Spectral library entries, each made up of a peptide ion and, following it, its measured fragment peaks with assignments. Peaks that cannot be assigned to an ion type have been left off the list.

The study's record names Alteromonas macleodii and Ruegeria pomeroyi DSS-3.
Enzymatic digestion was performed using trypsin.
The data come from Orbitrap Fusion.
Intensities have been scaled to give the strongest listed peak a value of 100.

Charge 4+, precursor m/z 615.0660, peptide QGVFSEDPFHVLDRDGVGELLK
1313.730,18 <y12>;
1033.973,20 <b19-18^2>;
1013.502,32 <y18^2>;
989.440,20 <b9-18>;
961.490,7 <y17-17^2>;
905.476,44 <y16^2>;
847.964,91 <y15^2>;
799.442,20 <y14^2>;
745.313,100 <b7-18>;
725.902,84 <y13^2>;
725.030,10 <y19^3>;
715.428,22 <y7>;
676.014,72 <y18^3>;
657.374,69 <y12^2>;
647.332,28 <y17^3 13C>;
646.992,17 <y17^3>;
630.280,16 <b6-18>;
611.064,25 <prec-17^4 13C>;
610.812,68 <prec-17^4>;
610.561,24 <prec-18^4>;
607.839,35 <y11^2>;
604.654,29 <y16^3 13C2>;
604.320,23 <y16^3 13C>;
603.984,19 <y16^3>;
565.646,84 <y15^3>;
564.250,9 <b10-17^2>;
563.750,8 <b10-18^2>;
559.347,9 <y5>;
551.300,7 <y10^2>;
533.294,8 <y14^3>;
493.786,20 <y9^2>;
484.272,34 <y13^3>;
481.256,11 <internal PFHV>;
479.177,11 <internal FSED>;
414.214,9 <b4-18>;
382.187,26 <internal PFH>;
373.279,30 <y3>;
332.109,36 <internal SED>;
285.158,52 <b3>;
268.128,43 <b3-17>;
267.145,27 <b3-18>;
260.196,56 <y2>;
247.143,8 <internal VF>;
245.129,23 <internal PF>;
237.134,18 <internal HV>;
235.107,30 <internal FS>;
219.149,24 <internal VF-28>;
217.133,50 <internal PF-28>;
217.099,11 <internal FS-18>;
217.080,37 <internal SE>;
209.140,23 <internal HV-28>;
207.112,44 <internal FS-28>;
189.087,28 <internal SE-28>;
186.087,54 <b2>;
169.060,26 <b2-17>;
168.077,55 <b2-18>;
158.092,18 <a2>
Est. probability: 99%

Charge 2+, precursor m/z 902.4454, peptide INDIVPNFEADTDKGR
1576.768,2 <y14>;
1461.737,2 <y13>;
1348.643,12 <y12>;
1249.579,100 <y11>;
1232.557,6 <y11-17>;
1231.565,3 <y11-18>;
1152.523,4 <y10>;
1038.481,5 <y9>;
891.416,5 <y8>;
762.370,7 <y7>;
691.333,2 <y6>;
674.825,4 <y12^2>;
625.292,16 <y11^2>;
616.782,2 <y11-17^2>;
576.309,11 <y5>;
555.314,3 <b5>;
527.320,3 <a5>;
488.215,2 <internal PNFE>;
456.245,16 <b4>;
442.229,19 <internal NDIV>;
439.220,2 <b4-17>;
428.250,17 <a4>;
360.234,20 <y3>;
359.171,2 <internal PNF>;
343.160,78 <b3>;
328.186,3 <internal DIV>;
326.133,4 <b3-17>;
325.149,2 <b3-18>;
315.166,3 <a3>;
232.140,2 <y2>;
230.076,5 <internal ND>;
229.117,4 <internal DI>;
228.134,9 <b2>;
213.160,4 <internal IV>;
212.103,3 <internal PN>;
211.108,2 <b2-17>;
201.123,3 <internal DI-28>;
185.165,3 <internal IV-28>;
175.119,3 <y1>
Est. probability: 99%

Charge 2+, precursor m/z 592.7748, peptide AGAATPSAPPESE
813.359,11 <y8>;
724.355,2 <b9>;
629.277,4 <y6>;
627.307,7 <b8>;
609.301,15 <b8-18>;
579.277,4 <internal PSAPPE>;
558.241,100 <y5>;
556.269,2 <b7>;
540.228,10 <y5-18>;
538.262,5 <b7-18>;
461.188,18 <y4>;
443.175,3 <y4-18>;
411.189,8 <internal PPES>;
395.190,2 <internal APPE>;
372.188,7 <b5>;
354.178,16 <b5-18>;
353.182,2 <internal PSAP>;
344.193,4 <a5>;
324.156,17 <internal PPE>;
314.135,4 <internal PES>;
301.151,7 <internal GAAT>;
296.125,2 <internal PES-18>;
271.140,7 <b4>;
256.128,8 <internal PSA>;
243.145,5 <a4>;
238.119,8 <internal PSA-18>;
235.093,33 <y2>;
217.082,9 <y2-18>;
200.103,24 <b3>
Est. probability: 99%